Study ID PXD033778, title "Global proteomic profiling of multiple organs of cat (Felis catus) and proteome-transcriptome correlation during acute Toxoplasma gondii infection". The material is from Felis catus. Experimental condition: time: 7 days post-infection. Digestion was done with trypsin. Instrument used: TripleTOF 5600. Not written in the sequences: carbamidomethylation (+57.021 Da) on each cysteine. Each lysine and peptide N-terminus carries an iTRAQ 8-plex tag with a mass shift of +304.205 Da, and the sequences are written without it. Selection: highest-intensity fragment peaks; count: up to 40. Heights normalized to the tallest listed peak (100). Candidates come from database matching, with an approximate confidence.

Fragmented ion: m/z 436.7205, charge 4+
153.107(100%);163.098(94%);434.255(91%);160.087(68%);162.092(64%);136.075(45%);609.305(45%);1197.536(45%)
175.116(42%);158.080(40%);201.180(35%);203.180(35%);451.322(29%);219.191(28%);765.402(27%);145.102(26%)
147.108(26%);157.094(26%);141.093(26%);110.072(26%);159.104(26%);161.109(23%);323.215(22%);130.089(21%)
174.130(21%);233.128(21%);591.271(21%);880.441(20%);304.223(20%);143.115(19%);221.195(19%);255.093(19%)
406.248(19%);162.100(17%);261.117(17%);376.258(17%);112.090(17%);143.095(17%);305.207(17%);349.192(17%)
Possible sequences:
1) ELGMEDRPYSSR - very strong, 99%
Mods: only the fixed ones
Theoretical neutral mass: 1742.8564 Da
Precursor mass error: -2.0 ppm
Explained intensity: 24%
Bond coverage: 6 of 11
Source protein: ADP-ribosylhydrolase ARH3 (ADPRS, A0ABI7ZRU0)
Species: Felis catus
Neutral mass: 1742.853 Da
Matched peaks: {"imm Y": 136.075, "y1": 175.116, "b1": 434.255, "y5": 609.305, "y6": 765.402, "y7": 880.441, "y10": 1197.536}